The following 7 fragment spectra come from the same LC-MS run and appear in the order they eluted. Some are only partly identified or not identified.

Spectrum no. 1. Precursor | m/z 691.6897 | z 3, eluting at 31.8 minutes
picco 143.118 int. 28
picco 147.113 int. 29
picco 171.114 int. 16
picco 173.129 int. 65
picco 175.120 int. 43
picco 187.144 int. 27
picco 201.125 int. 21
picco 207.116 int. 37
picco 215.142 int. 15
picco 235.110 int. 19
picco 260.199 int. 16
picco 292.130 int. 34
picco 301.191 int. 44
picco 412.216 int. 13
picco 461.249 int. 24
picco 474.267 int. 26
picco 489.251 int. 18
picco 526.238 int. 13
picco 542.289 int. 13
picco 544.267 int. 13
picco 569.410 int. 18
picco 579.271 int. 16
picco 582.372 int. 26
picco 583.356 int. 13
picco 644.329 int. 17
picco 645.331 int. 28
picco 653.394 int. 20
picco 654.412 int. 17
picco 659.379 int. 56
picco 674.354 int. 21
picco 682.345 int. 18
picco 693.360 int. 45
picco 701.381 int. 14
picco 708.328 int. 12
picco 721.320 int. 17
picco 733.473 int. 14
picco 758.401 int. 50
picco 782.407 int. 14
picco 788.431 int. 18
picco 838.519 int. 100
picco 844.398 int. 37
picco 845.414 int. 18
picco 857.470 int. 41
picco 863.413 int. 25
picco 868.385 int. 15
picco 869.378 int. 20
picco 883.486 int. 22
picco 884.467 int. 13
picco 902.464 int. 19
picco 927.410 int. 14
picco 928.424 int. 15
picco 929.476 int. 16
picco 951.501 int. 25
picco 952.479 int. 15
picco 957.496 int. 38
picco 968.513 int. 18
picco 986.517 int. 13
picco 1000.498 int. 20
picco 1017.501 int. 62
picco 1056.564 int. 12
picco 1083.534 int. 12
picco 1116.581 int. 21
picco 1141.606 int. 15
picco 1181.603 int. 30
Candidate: GATLSHYNIVN[Deamidated]NSNILGER [80%] / GATLSHYNIVNN[Deamidated]SNILGER [10%]
Same sequence; the site is what is uncertain.
From protein: Medium-chain acyl-CoA ligase ACSF2, mitochondrial (ACSF2, Q96CM8)
Residues: 272-290
Annotated peaks for the leading candidate:
picco 143.118 int. 28 ?
picco 147.113 int. 29 ?
picco 171.114 int. 16 ?
picco 173.129 int. 65 ?
picco 175.120 int. 43 y1
picco 187.144 int. 27 ?
picco 201.125 int. 21 ?
picco 207.116 int. 37 ?
picco 215.142 int. 15 ?
picco 235.110 int. 19 ?
picco 260.199 int. 16 ?
picco 292.130 int. 34 ?
picco 301.191 int. 44 ?
picco 412.216 int. 13 b5-H2O
picco 461.249 int. 24 ?
picco 474.267 int. 26 y4
picco 489.251 int. 18 ?
picco 526.238 int. 13 ?
picco 542.289 int. 13 ?
picco 544.267 int. 13 ?
picco 569.410 int. 18 ?
picco 579.271 int. 16 ?
picco 582.372 int. 26 ?
picco 583.356 int. 13 ?
picco 644.329 int. 17 ?
picco 645.331 int. 28 ?
picco 653.394 int. 20 ?
picco 654.412 int. 17 ?
picco 659.379 int. 56 ?
picco 674.354 int. 21 ?
picco 682.345 int. 18 ?
picco 693.360 int. 45 ?
picco 701.381 int. 14 y6
picco 708.328 int. 12 ?
picco 721.320 int. 17 ?
picco 733.473 int. 14 ?
picco 758.401 int. 50 ?
picco 782.407 int. 14 ?
picco 788.431 int. 18 y7
picco 838.519 int. 100 ?
picco 844.398 int. 37 b8
picco 845.414 int. 18 ?
picco 857.470 int. 41 ?
picco 863.413 int. 25 ?
picco 868.385 int. 15 ?
picco 869.378 int. 20 ?
picco 883.486 int. 22 ?
picco 884.467 int. 13 y8-H2O
picco 902.464 int. 19 y8
picco 927.410 int. 14 ?
picco 928.424 int. 15 ?
picco 929.476 int. 16 ?
picco 951.501 int. 25 ?
picco 952.479 int. 15 ?
picco 957.496 int. 38 b9
picco 968.513 int. 18 ?
picco 986.517 int. 13 ?
picco 1000.498 int. 20 ?
picco 1017.501 int. 62 y9
picco 1056.564 int. 12 b10
picco 1083.534 int. 12 ?
picco 1116.581 int. 21 y10
picco 1141.606 int. 15 ?
picco 1181.603 int. 30 ?

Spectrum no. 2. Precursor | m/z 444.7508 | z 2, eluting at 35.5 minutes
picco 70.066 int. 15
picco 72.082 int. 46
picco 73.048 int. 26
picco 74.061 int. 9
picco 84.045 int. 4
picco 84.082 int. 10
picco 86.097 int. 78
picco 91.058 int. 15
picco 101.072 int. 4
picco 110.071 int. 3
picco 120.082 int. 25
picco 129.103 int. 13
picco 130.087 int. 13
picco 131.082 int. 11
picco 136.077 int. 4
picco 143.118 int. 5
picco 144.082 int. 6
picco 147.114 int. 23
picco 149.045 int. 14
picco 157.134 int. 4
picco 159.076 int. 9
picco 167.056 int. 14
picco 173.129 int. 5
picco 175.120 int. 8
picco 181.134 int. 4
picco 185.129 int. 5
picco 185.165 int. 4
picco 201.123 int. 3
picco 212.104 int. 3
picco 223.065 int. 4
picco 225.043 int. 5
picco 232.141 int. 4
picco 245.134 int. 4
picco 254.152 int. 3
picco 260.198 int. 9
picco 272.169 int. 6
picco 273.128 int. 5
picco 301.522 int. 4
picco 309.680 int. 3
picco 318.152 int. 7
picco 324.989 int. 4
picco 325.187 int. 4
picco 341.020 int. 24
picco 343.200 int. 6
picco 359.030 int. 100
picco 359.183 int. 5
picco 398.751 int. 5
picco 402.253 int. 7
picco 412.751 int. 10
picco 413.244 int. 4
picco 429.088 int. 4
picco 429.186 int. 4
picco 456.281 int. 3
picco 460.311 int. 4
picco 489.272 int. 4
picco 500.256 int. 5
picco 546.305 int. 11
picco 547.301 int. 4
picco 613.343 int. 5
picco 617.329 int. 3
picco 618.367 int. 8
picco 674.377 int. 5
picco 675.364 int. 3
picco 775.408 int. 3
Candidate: ITGAGSGLGR [70%] / LASQNISR [10%]
Another sequence also explains some of the peaks.
Annotated peaks for the leading candidate:
picco 70.066 int. 15 ?
picco 72.082 int. 46 ?
picco 73.048 int. 26 ?
picco 74.061 int. 9 imm. T
picco 84.045 int. 4 ?
picco 84.082 int. 10 ?
picco 86.097 int. 78 imm. L/I
picco 91.058 int. 15 ?
picco 101.072 int. 4 ?
picco 110.071 int. 3 ?
picco 120.082 int. 25 ?
picco 129.103 int. 13 ?
picco 130.087 int. 13 ?
picco 131.082 int. 11 ?
picco 136.077 int. 4 ?
picco 143.118 int. 5 ?
picco 144.082 int. 6 ?
picco 147.114 int. 23 ?
picco 149.045 int. 14 ?
picco 157.134 int. 4 ?
picco 159.076 int. 9 ?
picco 167.056 int. 14 ?
picco 173.129 int. 5 ?
picco 175.120 int. 8 y1
picco 181.134 int. 4 ?
picco 185.129 int. 5 ?
picco 185.165 int. 4 ?
picco 201.123 int. 3 ?
picco 212.104 int. 3 ?
picco 223.065 int. 4 ?
picco 225.043 int. 5 ?
picco 232.141 int. 4 y2
picco 245.134 int. 4 ?
picco 254.152 int. 3 b3-H2O
picco 260.198 int. 9 ?
picco 272.169 int. 6 ?
picco 273.128 int. 5 ?
picco 301.522 int. 4 ?
picco 309.680 int. 3 ?
picco 318.152 int. 7 ?
picco 324.989 int. 4 ?
picco 325.187 int. 4 b4-H2O
picco 341.020 int. 24 ?
picco 343.200 int. 6 b4
picco 359.030 int. 100 ?
picco 359.183 int. 5 ?
picco 398.751 int. 5 ?
picco 402.253 int. 7 y4
picco 412.751 int. 10 ?
picco 413.244 int. 4 ?
picco 429.088 int. 4 ?
picco 429.186 int. 4 ?
picco 456.281 int. 3 ?
picco 460.311 int. 4 ?
picco 489.272 int. 4 y5
picco 500.256 int. 5 ?
picco 546.305 int. 11 y6
picco 547.301 int. 4 ?
picco 613.343 int. 5 ?
picco 617.329 int. 3 y7
picco 618.367 int. 8 ?
picco 674.377 int. 5 ?
picco 675.364 int. 3 ?
picco 775.408 int. 3 y9

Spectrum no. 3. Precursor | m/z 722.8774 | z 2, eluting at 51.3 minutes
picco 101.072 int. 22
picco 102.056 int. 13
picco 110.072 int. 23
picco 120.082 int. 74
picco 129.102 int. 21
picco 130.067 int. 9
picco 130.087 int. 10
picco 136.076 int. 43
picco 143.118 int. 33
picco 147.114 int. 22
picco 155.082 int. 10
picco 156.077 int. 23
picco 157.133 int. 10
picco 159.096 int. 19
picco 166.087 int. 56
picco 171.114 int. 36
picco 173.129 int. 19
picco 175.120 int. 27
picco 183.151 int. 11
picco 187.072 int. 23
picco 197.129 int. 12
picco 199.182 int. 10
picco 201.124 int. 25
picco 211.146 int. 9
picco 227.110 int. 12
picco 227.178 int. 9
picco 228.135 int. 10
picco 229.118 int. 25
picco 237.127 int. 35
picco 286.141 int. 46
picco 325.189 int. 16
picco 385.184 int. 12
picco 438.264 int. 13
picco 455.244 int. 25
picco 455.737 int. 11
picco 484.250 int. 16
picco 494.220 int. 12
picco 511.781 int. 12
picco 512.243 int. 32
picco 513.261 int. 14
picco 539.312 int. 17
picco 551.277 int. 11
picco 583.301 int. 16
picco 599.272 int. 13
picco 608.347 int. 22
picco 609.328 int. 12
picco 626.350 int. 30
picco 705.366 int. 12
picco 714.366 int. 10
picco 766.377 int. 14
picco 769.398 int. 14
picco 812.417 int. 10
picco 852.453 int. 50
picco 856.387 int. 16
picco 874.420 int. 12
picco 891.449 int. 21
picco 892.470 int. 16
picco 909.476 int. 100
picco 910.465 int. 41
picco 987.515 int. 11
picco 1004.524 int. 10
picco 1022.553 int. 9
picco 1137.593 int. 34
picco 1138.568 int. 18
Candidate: LPVQTSPEGLDAAF [99%]
Molecular formula: C65H101N15O22
Explained intensity: 44%
From protein: Guanidino acid hydrolase, mitochondrial (AGMAT, Q9BSE5)
Residues: 62-75
Annotated peaks:
picco 101.072 int. 22 imm. Q
picco 102.056 int. 13 imm. E
picco 110.072 int. 23 ?
picco 120.082 int. 74 imm. F
picco 129.102 int. 21 ?
picco 130.067 int. 9 ?
picco 130.087 int. 10 ?
picco 136.076 int. 43 ?
picco 143.118 int. 33 ?
picco 147.114 int. 22 ?
picco 155.082 int. 10 ?
picco 156.077 int. 23 ?
picco 157.133 int. 10 ?
picco 159.096 int. 19 ?
picco 166.087 int. 56 y1
picco 171.114 int. 36 ?
picco 173.129 int. 19 ?
picco 175.120 int. 27 ?
picco 183.151 int. 11 a2
picco 187.072 int. 23 ?
picco 197.129 int. 12 ?
picco 199.182 int. 10 ?
picco 201.124 int. 25 ?
picco 211.146 int. 9 b2
picco 227.110 int. 12 ?
picco 227.178 int. 9 ?
picco 228.135 int. 10 ?
picco 229.118 int. 25 ?
picco 237.127 int. 35 y2
picco 286.141 int. 46 int TSP
picco 325.189 int. 16 int PVQ
picco 385.184 int. 12 ?
picco 438.264 int. 13 b4
picco 455.244 int. 25 ?
picco 455.737 int. 11 ?
picco 484.250 int. 16 ?
picco 494.220 int. 12 ?
picco 511.781 int. 12 ?
picco 512.243 int. 32 ?
picco 513.261 int. 14 ?
picco 539.312 int. 17 b5
picco 551.277 int. 11 ?
picco 583.301 int. 16 ?
picco 599.272 int. 13 ?
picco 608.347 int. 22 b6-H2O
picco 609.328 int. 12 b6-NH3
picco 626.350 int. 30 b6
picco 705.366 int. 12 ?
picco 714.366 int. 10 parent-NH3++
picco 766.377 int. 14 ?
picco 769.398 int. 14 ?
picco 812.417 int. 10 ?
picco 852.453 int. 50 b8
picco 856.387 int. 16 ?
picco 874.420 int. 12 ?
picco 891.449 int. 21 b9-H2O
picco 892.470 int. 16 ?
picco 909.476 int. 100 b9
picco 910.465 int. 41 ?
picco 987.515 int. 11 ?
picco 1004.524 int. 10 b10-H2O
picco 1022.553 int. 9 b10
picco 1137.593 int. 34 b11
picco 1138.568 int. 18 ?

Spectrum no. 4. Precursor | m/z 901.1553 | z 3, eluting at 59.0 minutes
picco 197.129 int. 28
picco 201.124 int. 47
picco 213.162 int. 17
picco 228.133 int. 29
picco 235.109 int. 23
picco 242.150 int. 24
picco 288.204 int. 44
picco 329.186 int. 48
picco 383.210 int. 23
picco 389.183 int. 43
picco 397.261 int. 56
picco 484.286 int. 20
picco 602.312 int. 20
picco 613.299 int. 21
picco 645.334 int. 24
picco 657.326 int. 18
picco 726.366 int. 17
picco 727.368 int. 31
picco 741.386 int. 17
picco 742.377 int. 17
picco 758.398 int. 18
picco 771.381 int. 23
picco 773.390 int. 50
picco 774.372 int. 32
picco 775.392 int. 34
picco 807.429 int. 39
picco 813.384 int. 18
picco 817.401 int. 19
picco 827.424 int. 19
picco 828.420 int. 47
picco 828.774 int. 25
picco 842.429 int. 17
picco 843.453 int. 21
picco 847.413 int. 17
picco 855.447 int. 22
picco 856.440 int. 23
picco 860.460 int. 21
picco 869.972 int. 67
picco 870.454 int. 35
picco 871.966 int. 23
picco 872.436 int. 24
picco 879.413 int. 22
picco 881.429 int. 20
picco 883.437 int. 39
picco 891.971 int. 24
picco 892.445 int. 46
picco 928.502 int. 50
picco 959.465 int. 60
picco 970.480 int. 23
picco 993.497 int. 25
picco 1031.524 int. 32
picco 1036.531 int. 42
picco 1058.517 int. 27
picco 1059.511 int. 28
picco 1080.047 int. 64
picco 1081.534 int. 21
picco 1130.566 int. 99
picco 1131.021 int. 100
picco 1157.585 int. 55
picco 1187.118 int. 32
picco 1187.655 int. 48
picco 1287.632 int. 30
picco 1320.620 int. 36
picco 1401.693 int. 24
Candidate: TVQLTSSELESTLETLK[Methyl]AENQPIR [25%] / TVQLTSSELESTLE[Methyl]TLKAENQPIR [10%]
Same sequence; the site is what is uncertain.
Annotated peaks for the leading candidate:
picco 197.129 int. 28 ?
picco 201.124 int. 47 b2
picco 213.162 int. 17 ?
picco 228.133 int. 29 ?
picco 235.109 int. 23 ?
picco 242.150 int. 24 ?
picco 288.204 int. 44 y2
picco 329.186 int. 48 b3
picco 383.210 int. 23 ?
picco 389.183 int. 43 ?
picco 397.261 int. 56 ?
picco 484.286 int. 20 ?
picco 602.312 int. 20 ?
picco 613.299 int. 21 ?
picco 645.334 int. 24 ?
picco 657.326 int. 18 ?
picco 726.366 int. 17 ?
picco 727.368 int. 31 ?
picco 741.386 int. 17 ?
picco 742.377 int. 17 ?
picco 758.398 int. 18 ?
picco 771.381 int. 23 ?
picco 773.390 int. 50 ?
picco 774.372 int. 32 ?
picco 775.392 int. 34 ?
picco 807.429 int. 39 y14++
picco 813.384 int. 18 ?
picco 817.401 int. 19 ?
picco 827.424 int. 19 y7
picco 828.420 int. 47 b8-H2O
picco 828.774 int. 25 ?
picco 842.429 int. 17 ?
picco 843.453 int. 21 ?
picco 847.413 int. 17 ?
picco 855.447 int. 22 ?
picco 856.440 int. 23 ?
picco 860.460 int. 21 ?
picco 869.972 int. 67 ?
picco 870.454 int. 35 ?
picco 871.966 int. 23 y15++
picco 872.436 int. 24 ?
picco 879.413 int. 22 ?
picco 881.429 int. 20 ?
picco 883.437 int. 39 ?
picco 891.971 int. 24 ?
picco 892.445 int. 46 ?
picco 928.502 int. 50 y16++
picco 959.465 int. 60 ?
picco 970.480 int. 23 ?
picco 993.497 int. 25 ?
picco 1031.524 int. 32 ?
picco 1036.531 int. 42 y18++
picco 1058.517 int. 27 ?
picco 1059.511 int. 28 ?
picco 1080.047 int. 64 y19++
picco 1081.534 int. 21 ?
picco 1130.566 int. 99 y20++
picco 1131.021 int. 100 ?
picco 1157.585 int. 55 b11-H2O
picco 1187.118 int. 32 y21++
picco 1187.655 int. 48 ?
picco 1287.632 int. 30 ?
picco 1320.620 int. 36 ?
picco 1401.693 int. 24 ?

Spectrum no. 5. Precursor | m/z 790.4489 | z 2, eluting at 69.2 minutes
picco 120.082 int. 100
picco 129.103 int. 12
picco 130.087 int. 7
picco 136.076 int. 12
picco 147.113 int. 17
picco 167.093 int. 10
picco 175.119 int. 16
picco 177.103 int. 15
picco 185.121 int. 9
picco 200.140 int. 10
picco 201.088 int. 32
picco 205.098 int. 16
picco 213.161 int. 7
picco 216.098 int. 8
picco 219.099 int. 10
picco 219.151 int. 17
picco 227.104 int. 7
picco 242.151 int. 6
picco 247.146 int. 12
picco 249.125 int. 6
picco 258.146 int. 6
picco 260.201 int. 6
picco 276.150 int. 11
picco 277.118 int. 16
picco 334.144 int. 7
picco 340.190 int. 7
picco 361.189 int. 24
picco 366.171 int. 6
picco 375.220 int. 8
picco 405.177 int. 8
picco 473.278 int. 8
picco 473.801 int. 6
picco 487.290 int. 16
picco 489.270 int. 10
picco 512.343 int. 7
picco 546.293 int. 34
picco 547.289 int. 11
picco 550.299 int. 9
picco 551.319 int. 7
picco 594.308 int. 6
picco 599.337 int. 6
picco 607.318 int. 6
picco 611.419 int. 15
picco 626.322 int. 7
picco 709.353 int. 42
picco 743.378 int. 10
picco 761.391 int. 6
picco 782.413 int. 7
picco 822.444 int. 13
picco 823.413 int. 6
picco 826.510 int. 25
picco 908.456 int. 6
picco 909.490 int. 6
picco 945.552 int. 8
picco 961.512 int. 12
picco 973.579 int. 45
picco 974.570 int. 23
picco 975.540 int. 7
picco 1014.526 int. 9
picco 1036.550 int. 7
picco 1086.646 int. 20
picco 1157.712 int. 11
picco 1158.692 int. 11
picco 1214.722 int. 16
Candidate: LK[Dimethyl]EIVTNFLAGFEA [85%]
Molecular formula: C75H118N16O21
Explained intensity: 39%
From protein: ATP synthase F(1) complex subunit alpha, mitochondrial (ATP5F1A, P25705)
Residues: 540-553
Annotated peaks:
picco 120.082 int. 100 imm. F
picco 129.103 int. 12 ?
picco 130.087 int. 7 ?
picco 136.076 int. 12 ?
picco 147.113 int. 17 ?
picco 167.093 int. 10 ?
picco 175.119 int. 16 ?
picco 177.103 int. 15 ?
picco 185.121 int. 9 ?
picco 200.140 int. 10 ?
picco 201.088 int. 32 y2-H2O
picco 205.098 int. 16 ?
picco 213.161 int. 7 ?
picco 216.098 int. 8 ?
picco 219.099 int. 10 y2
picco 219.151 int. 17 ?
picco 227.104 int. 7 ?
picco 242.151 int. 6 int LAG
picco 247.146 int. 12 ?
picco 249.125 int. 6 ?
picco 258.146 int. 6 ?
picco 260.201 int. 6 ?
picco 276.150 int. 11 ?
picco 277.118 int. 16 ?
picco 334.144 int. 7 int GFE
picco 340.190 int. 7 ?
picco 361.189 int. 24 ?
picco 366.171 int. 6 y3
picco 375.220 int. 8 ?
picco 405.177 int. 8 y4-H2O
picco 473.278 int. 8 ?
picco 473.801 int. 6 ?
picco 487.290 int. 16 b8++
picco 489.270 int. 10 ?
picco 512.343 int. 7 b4
picco 546.293 int. 34 ?
picco 547.289 int. 11 ?
picco 550.299 int. 9 ?
picco 551.319 int. 7 ?
picco 594.308 int. 6 ?
picco 599.337 int. 6 b11-NH3++
picco 607.318 int. 6 y6
picco 611.419 int. 15 b5
picco 626.322 int. 7 ?
picco 709.353 int. 42 ?
picco 743.378 int. 10 ?
picco 761.391 int. 6 ?
picco 782.413 int. 7 ?
picco 822.444 int. 13 ?
picco 823.413 int. 6 ?
picco 826.510 int. 25 b7
picco 908.456 int. 6 ?
picco 909.490 int. 6 ?
picco 945.552 int. 8 ?
picco 961.512 int. 12 ?
picco 973.579 int. 45 b8
picco 974.570 int. 23 ?
picco 975.540 int. 7 ?
picco 1014.526 int. 9 ?
picco 1036.550 int. 7 ?
picco 1086.646 int. 20 b9
picco 1157.712 int. 11 b10
picco 1158.692 int. 11 ?
picco 1214.722 int. 16 b11

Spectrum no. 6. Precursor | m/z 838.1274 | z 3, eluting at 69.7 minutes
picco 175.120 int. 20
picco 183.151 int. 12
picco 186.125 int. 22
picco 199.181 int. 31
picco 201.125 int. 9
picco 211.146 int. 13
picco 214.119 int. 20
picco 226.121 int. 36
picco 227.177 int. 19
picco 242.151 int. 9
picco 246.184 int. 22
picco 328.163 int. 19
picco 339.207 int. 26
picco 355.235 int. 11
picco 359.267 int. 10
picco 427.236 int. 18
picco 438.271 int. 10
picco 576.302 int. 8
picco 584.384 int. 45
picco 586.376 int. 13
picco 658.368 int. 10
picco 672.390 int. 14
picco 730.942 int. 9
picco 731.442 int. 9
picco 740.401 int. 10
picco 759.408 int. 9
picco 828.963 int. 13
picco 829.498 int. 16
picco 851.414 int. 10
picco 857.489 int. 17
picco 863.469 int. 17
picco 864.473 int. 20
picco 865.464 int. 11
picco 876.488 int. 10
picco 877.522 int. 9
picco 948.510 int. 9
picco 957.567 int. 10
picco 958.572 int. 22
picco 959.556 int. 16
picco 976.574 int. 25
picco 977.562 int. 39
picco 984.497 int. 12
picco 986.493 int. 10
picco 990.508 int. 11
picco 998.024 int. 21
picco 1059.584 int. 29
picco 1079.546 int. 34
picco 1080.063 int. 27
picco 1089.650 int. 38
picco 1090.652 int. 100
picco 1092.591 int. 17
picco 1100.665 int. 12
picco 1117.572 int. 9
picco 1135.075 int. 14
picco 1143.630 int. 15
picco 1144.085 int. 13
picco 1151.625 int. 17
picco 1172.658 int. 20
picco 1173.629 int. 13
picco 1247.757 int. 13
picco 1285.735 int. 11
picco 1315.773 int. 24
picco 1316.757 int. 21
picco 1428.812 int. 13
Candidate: LLQYSDALEH[Carbamidomethyl]LLTTGQGVVLER [35%]
Annotated peaks:
picco 175.120 int. 20 y1
picco 183.151 int. 12 ?
picco 186.125 int. 22 ?
picco 199.181 int. 31 a2
picco 201.125 int. 9 ?
picco 211.146 int. 13 ?
picco 214.119 int. 20 ?
picco 226.121 int. 36 ?
picco 227.177 int. 19 b2
picco 242.151 int. 9 ?
picco 246.184 int. 22 ?
picco 328.163 int. 19 ?
picco 339.207 int. 26 ?
picco 355.235 int. 11 b3
picco 359.267 int. 10 ?
picco 427.236 int. 18 ?
picco 438.271 int. 10 ?
picco 576.302 int. 8 ?
picco 584.384 int. 45 ?
picco 586.376 int. 13 ?
picco 658.368 int. 10 ?
picco 672.390 int. 14 ?
picco 730.942 int. 9 ?
picco 731.442 int. 9 ?
picco 740.401 int. 10 ?
picco 759.408 int. 9 ?
picco 828.963 int. 13 ?
picco 829.498 int. 16 ?
picco 851.414 int. 10 ?
picco 857.489 int. 17 y8
picco 863.469 int. 17 ?
picco 864.473 int. 20 ?
picco 865.464 int. 11 ?
picco 876.488 int. 10 ?
picco 877.522 int. 9 ?
picco 948.510 int. 9 ?
picco 957.567 int. 10 ?
picco 958.572 int. 22 ?
picco 959.556 int. 16 ?
picco 976.574 int. 25 ?
picco 977.562 int. 39 ?
picco 984.497 int. 12 ?
picco 986.493 int. 10 ?
picco 990.508 int. 11 b18-NH3++
picco 998.024 int. 21 y18++
picco 1059.584 int. 29 y10
picco 1079.546 int. 34 y19++
picco 1080.063 int. 27 ?
picco 1089.650 int. 38 ?
picco 1090.652 int. 100 ?
picco 1092.591 int. 17 ?
picco 1100.665 int. 12 ?
picco 1117.572 int. 9 ?
picco 1135.075 int. 14 y20-NH3++
picco 1143.630 int. 15 ?
picco 1144.085 int. 13 ?
picco 1151.625 int. 17 ?
picco 1172.658 int. 20 y11
picco 1173.629 int. 13 ?
picco 1247.757 int. 13 ?
picco 1285.735 int. 11 y12
picco 1315.773 int. 24 ?
picco 1316.757 int. 21 ?
picco 1428.812 int. 13 ?

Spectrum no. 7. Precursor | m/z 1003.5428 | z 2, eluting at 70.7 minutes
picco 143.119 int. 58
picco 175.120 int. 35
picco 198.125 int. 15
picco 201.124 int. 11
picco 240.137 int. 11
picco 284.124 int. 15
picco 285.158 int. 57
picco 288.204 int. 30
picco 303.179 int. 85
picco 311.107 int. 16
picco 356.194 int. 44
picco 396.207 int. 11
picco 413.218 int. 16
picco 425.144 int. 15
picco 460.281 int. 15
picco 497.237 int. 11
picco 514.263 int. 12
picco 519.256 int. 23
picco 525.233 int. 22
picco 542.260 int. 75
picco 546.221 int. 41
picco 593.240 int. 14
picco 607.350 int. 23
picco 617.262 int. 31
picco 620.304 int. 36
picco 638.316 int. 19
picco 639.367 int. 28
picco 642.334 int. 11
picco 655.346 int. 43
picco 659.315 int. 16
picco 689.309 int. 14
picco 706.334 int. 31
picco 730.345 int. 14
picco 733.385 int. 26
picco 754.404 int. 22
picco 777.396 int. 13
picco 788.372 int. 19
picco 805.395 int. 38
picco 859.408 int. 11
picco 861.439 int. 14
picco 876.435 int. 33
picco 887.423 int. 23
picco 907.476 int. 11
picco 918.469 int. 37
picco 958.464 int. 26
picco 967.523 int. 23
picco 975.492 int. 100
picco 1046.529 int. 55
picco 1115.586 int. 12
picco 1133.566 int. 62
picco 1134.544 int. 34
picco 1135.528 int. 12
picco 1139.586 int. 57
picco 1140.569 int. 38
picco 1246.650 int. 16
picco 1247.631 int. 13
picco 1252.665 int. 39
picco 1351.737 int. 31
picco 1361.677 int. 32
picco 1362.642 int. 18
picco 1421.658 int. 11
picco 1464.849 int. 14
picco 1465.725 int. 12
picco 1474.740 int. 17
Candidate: [Carbamidomethyl]-LNAGEIVIGDGGFVFALEK [70%]
Annotated peaks:
picco 143.119 int. 58 a1
picco 175.120 int. 35 ?
picco 198.125 int. 15 ?
picco 201.124 int. 11 ?
picco 240.137 int. 11 ?
picco 284.124 int. 15 ?
picco 285.158 int. 57 b2
picco 288.204 int. 30 ?
picco 303.179 int. 85 ?
picco 311.107 int. 16 ?
picco 356.194 int. 44 b3
picco 396.207 int. 11 ?
picco 413.218 int. 16 b4
picco 425.144 int. 15 ?
picco 460.281 int. 15 y4
picco 497.237 int. 11 ?
picco 514.263 int. 12 a5
picco 519.256 int. 23 ?
picco 525.233 int. 22 b5-NH3
picco 542.260 int. 75 b5
picco 546.221 int. 41 ?
picco 593.240 int. 14 ?
picco 607.350 int. 23 y5
picco 617.262 int. 31 ?
picco 620.304 int. 36 ?
picco 638.316 int. 19 b6-NH3
picco 639.367 int. 28 ?
picco 642.334 int. 11 ?
picco 655.346 int. 43 b6
picco 659.315 int. 16 ?
picco 689.309 int. 14 ?
picco 706.334 int. 31 ?
picco 730.345 int. 14 ?
picco 733.385 int. 26 ?
picco 754.404 int. 22 b7
picco 777.396 int. 13 ?
picco 788.372 int. 19 ?
picco 805.395 int. 38 ?
picco 859.408 int. 11 ?
picco 861.439 int. 14 ?
picco 876.435 int. 33 ?
picco 887.423 int. 23 ?
picco 907.476 int. 11 ?
picco 918.469 int. 37 ?
picco 958.464 int. 26 ?
picco 967.523 int. 23 y9
picco 975.492 int. 100 ?
picco 1046.529 int. 55 ?
picco 1115.586 int. 12 ?
picco 1133.566 int. 62 ?
picco 1134.544 int. 34 ?
picco 1135.528 int. 12 ?
picco 1139.586 int. 57 y11
picco 1140.569 int. 38 ?
picco 1246.650 int. 16 ?
picco 1247.631 int. 13 ?
picco 1252.665 int. 39 y12
picco 1351.737 int. 31 y13
picco 1361.677 int. 32 ?
picco 1362.642 int. 18 ?
picco 1421.658 int. 11 ?
picco 1464.849 int. 14 ?
picco 1465.725 int. 12 ?
picco 1474.740 int. 17 ?

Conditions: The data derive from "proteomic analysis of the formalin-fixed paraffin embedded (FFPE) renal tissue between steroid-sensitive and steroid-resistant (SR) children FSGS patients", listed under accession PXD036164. The sample derives from Homo sapiens. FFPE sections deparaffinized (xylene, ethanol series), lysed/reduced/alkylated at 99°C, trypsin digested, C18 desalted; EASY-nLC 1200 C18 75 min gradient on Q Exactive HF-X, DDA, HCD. Conditions of this sample: material: kidney biopsy, formalin-fixed paraffin-embedded; clinical group: focal segmental glomerulosclerosis (children). The protein sample was treated with trypsin for digestion. Fragmentation used: HCD.